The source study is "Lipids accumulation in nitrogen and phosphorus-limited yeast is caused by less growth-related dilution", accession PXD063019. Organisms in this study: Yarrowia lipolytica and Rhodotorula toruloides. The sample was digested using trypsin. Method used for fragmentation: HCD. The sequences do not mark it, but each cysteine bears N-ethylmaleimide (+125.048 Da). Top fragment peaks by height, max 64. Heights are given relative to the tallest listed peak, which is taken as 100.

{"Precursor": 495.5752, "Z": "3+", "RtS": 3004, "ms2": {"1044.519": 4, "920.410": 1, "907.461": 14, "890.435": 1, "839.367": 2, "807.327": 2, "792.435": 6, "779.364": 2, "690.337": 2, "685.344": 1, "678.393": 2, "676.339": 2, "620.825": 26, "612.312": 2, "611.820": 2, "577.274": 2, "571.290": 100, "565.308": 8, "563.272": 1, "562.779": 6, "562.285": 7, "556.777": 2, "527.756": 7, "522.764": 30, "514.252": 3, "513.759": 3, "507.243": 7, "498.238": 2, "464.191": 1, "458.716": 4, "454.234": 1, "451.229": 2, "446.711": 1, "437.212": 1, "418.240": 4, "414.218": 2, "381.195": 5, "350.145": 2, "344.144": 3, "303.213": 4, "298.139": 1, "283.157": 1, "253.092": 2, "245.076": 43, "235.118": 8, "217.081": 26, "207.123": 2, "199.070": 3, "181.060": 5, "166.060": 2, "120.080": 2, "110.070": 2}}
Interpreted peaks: 571.290 y9++ | 245.076 b2 | 522.764 y8++ | 620.825 y10++ | 217.081 a2 | 907.461 y7 | 565.308 y4 | 235.118 internal PH | 562.285 y9-H2O++ | 562.779 y9-NH3++ | 792.435 y6 | 381.195 y9+++ | 303.213 y2 | 418.240 y3 | 1044.519 y8 | 344.144 b3 | 513.759 y8-H2O++ | 514.252 y8-NH3++ | 110.070 imm. H | 350.145 internal PHD | 120.080 imm. F | 676.339 y11-H2O++ | 807.327 b7 | 612.312 y10-NH3++ | 678.393 y5 | 577.274 internal PHDNL | 207.123 internal PH-CO | 414.218 y10+++ | 611.820 y10-H2O++ | 253.092 internal HD | 464.191 internal PHDN | 920.410 b8 | 685.344 y11++ | 890.435 y7-NH3 | 454.234 y7++ | 283.157 y4++
ID: DEVPHDNLFDRK, probability 0.99
Modifications: none | Molecular formula: C64H97N19O22 | Calculated mass: 1483.7056 Da | Error: -1.2 ppm | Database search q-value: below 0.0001 | Termini: one end was not made by the enzyme | Order not shown by the fragments: R11-K12